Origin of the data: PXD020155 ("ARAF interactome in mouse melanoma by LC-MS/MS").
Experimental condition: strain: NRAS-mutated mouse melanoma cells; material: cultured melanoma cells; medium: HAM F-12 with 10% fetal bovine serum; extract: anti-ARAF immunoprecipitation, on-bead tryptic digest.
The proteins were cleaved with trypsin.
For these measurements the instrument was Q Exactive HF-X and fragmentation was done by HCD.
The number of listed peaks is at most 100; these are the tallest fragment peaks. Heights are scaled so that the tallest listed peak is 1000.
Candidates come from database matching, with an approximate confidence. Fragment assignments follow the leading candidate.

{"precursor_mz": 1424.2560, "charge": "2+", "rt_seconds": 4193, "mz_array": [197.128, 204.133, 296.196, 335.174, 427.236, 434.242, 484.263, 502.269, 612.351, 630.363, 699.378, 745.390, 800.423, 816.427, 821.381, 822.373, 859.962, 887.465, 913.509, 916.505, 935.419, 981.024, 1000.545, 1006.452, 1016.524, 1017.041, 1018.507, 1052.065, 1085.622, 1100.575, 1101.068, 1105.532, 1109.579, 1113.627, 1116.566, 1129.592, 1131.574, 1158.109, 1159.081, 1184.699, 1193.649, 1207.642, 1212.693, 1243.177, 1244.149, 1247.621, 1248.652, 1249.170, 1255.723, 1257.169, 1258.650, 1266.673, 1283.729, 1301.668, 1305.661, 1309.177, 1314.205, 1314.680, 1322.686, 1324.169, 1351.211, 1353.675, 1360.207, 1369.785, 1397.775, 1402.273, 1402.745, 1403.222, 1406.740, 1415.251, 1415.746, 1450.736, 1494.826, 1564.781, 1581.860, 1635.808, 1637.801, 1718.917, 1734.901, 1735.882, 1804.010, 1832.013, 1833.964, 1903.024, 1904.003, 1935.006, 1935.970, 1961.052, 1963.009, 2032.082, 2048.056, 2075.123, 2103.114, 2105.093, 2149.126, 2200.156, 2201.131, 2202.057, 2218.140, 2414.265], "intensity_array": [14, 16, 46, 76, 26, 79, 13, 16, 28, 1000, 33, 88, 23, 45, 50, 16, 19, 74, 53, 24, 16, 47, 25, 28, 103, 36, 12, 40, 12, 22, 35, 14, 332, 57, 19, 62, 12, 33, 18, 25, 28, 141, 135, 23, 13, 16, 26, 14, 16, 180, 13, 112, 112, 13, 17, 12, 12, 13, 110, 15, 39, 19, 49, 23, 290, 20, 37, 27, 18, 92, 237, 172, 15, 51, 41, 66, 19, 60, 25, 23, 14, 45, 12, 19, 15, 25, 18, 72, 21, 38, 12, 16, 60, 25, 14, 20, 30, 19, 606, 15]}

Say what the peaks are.
internal PV (197.128) | y2+ (204.133) | internal PVV (296.196) | y3+ (335.174) | internal PVVM (427.236) | y4+ (434.242) | y6+ (630.363) | b6+ (699.378) | y7+ (745.390) | b7+ (800.423) | y8+ (816.427) | b16++ (859.962) | y9+ (887.465) | b8+ (913.509) | b17++ (916.505) | b18++ (981.024) | b9+ (1000.545) | b20++ (1052.065) | b21-H2O++ (1100.575) | b21-NH3++ (1101.068) | b21++ (1109.579) | b10+ (1113.627) | y11+ (1129.592) | b22++ (1158.109) | a11+ (1184.699) | b23++ (1207.642) | b11+ (1212.693) | y12-H2O+ (1248.652) | b24++ (1257.169) | b12+ (1283.729) | b25++ (1322.686) | b26++ (1351.211) | y13+ (1353.675) | a13+ (1369.785) | b13+ (1397.775) | parent-H2O++ (1415.251) | parent-NH3++ (1415.746) | y14+ (1450.736) | b14+ (1494.826) | y15+ (1564.781) | b15+ (1581.860) | y16+ (1635.808) | b16+ (1718.917) | y17+ (1734.901) | a17+ (1804.010) | b17+ (1832.013) | y19+ (1935.006) | b18+ (1961.052) | b19+ (2032.082) | a20+ (2075.123) | b20+ (2103.114) | y21+ (2149.126) | b21-H2O+ (2200.156) | b21-NH3+ (2201.131) | b21+ (2218.140) | b23+ (2414.265)

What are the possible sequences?
VTDRNITLSLVANPSHLEAADPVVMGK
Chance of being right: 99%

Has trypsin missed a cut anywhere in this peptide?
1: after R4.